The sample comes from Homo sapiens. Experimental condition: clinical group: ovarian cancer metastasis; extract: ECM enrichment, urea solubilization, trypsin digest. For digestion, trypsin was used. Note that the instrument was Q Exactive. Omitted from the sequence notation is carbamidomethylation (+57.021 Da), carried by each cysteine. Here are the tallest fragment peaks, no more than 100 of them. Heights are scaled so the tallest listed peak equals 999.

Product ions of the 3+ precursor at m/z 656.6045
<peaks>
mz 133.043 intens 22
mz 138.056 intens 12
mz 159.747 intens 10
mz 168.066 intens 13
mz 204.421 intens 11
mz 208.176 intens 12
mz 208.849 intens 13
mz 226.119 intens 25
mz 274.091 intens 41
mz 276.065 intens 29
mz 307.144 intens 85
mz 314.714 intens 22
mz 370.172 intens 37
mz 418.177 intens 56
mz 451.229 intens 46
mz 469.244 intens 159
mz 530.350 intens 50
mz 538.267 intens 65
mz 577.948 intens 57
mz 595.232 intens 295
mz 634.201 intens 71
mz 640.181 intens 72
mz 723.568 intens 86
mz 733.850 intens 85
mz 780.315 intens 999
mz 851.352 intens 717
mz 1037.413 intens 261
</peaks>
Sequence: PQGSVSSQCDAAGQCQCK (strong)
Mods: only the fixed ones; Elemental formula: C74H122N26O31S3; Precursor error: -0.7 ppm; Bond coverage: 8 of 17; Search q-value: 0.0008; Protein match: Basement membrane-specific heparan sulfate proteoglycan core protein (HSPG2, P98160); Measured neutral mass: 1966.792 Da; Peptide ends: one end was not made by the enzyme; Residues the ladder does not order: P1-Q2, G3-S4, S6-C9, D10-A11, G13-Q14, C15-Q16, C17-K18
Annotation: imm. C(cam) at 133.043, b2 at 226.119, int. CD at 276.065, y2 at 307.144, b4 at 370.172, y3-NH3 at 418.177, b5-H2O at 451.229, b5 at 469.244, b6-H2O at 538.267, y4 at 595.232, y6 at 780.315, y7 at 851.352, y9 at 1037.413